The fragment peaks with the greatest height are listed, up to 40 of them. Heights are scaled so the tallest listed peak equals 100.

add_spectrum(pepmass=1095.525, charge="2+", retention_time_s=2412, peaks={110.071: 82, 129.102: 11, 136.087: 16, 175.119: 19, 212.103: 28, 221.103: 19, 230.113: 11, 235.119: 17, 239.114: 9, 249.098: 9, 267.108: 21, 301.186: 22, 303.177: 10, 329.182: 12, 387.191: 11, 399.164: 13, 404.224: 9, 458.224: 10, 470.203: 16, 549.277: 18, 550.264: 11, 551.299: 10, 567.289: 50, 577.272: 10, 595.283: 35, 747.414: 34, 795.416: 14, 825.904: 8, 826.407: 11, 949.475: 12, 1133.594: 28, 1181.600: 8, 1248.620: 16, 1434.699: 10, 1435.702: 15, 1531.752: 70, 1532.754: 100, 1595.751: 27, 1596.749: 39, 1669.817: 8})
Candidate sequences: {"ATGVEHPW[Oxidation]DAISDLMFTQR": "likely", "ATGVEHP[Oxidation]WDAISDLMFTQR": "long shot"}
Positional isomers that this scan does not fully resolve.
Neutral mass: 2189.035 Da
Fragment annotation, assuming the first: 110.071 [imm(H)] | 567.289 [a6] | 1596.749 [y13+i] | 595.283 [b6] | 212.103 [b3-H2O] | 1595.751 [y13] | 301.186 [a4] | 175.119 [y1] | 795.416 [y6] | 329.182 [b4] | 230.113 [b3] | 458.224 [b5] | 577.272 [b6-H2O] | 551.299 [y4] | 303.177 [y2] | 404.224 [y3] | 1181.600 [y10]

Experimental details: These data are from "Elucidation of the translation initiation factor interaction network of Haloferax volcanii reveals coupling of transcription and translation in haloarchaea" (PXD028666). Organism of origin: Haloferax volcanii. Nickel-chelating Sepharose affinity eluates dialyzed, trypsin digested, C18 desalted; nanoLC on 50 cm C18 column, Orbitrap Velos Pro, data-dependent CID or HCD MS/MS; Proteome Discoverer SEQUEST search. Experimental condition: material: cytoplasmic extract, nickel affinity eluate; extract: His6-tag co-affinity isolation, tryptic digest. The sample was digested using trypsin. Data were collected with HCD fragmentation on LTQ Orbitrap Velos.